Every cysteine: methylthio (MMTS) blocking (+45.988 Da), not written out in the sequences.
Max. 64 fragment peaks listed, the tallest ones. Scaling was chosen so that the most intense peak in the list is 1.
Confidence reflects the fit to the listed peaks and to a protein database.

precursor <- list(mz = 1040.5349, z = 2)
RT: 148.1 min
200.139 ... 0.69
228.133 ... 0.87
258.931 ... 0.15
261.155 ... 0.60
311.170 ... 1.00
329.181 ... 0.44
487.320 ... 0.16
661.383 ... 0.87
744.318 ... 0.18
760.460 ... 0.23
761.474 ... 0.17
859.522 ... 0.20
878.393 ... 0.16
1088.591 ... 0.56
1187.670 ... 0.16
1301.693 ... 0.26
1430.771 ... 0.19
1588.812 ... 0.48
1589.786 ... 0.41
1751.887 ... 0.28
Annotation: 261.155 [y2]; 487.320 [y4]; 661.383 [y6]; 760.460 [y7]; 859.522 [y8]; 1088.591 [y10]; 1187.670 [y11]; 1301.693 [y12]; 1430.771 [y13]; 1588.812 [y15]; 1751.887 [y16]; 228.133 [b2]; 329.181 [b3]; 311.170 [b3-H2O]; 200.139 [a2]
Proposed sequence: NLTYGTENVNDVVSSLINK
Posterior probability: 99%
Modifications: none; Monoisotopic mass: 2079.0484 Da; Error: +3.3 ppm; Source protein: Heme-responsive zinc finger transcription factor HAP1 (HAP1, P0CE41); Organism: Saccharomyces cerevisiae; Stretches of unproven order: N1-L2, G5-T6, N10-D11, N18-K19

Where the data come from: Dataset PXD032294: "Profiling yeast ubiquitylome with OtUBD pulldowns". Material from Saccharomyces cerevisiae was analysed. Sample details: material: whole cell lysate, affinity pulldown eluate; medium: YPD; time: mid-exponential phase. Peptides were produced with trypsin as the protease. Measured on Q Exactive.